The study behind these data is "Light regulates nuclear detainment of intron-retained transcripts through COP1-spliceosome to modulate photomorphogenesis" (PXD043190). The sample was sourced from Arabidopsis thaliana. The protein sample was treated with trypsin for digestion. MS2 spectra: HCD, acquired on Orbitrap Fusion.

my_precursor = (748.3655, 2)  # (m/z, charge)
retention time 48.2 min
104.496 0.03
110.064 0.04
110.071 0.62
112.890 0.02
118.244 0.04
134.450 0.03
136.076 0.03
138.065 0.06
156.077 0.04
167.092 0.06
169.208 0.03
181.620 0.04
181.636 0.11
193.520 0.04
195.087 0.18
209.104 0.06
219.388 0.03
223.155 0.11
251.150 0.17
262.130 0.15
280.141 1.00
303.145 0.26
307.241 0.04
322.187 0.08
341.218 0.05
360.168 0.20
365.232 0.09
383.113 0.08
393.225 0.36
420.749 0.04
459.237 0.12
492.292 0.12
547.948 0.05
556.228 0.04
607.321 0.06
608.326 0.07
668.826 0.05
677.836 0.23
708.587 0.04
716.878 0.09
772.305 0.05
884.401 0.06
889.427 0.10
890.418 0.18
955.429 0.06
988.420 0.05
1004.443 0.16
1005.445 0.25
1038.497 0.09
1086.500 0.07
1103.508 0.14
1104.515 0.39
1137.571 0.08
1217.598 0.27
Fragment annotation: 303.145 is y2 +HF | 360.168 is y3 +G | 459.237 is y4 +V | 889.427 is y8 | 1004.443 is y9 +D | 1103.508 is y10 +V | 280.141 is b3 +AAH | 393.225 is b4 +L | 492.292 is b5 +V | 607.321 is b6 +D | 1086.500 is y10-NH3 | 668.826 is y12-NH3++ | 262.130 is b3-H2O | 365.232 is a4 | 167.092 is int(GH-CO) | 195.087 is int(GH) | 209.104 is int(AH) | 223.155 is int(HL-CO) | 251.150 is int(HL) | 322.187 is int(AHL) | 110.071 is immonium H
Top candidate: AAHLVDSTNQVGHF [99%]
Modifications: none
Elemental formula: C65H98N20O21
Backbone bonds with an ion: 7 of 13
Precursor neutral mass: 1494.716 Da
Order not fixed by the main ion series: A1-H3, S7-Q10, H13-F14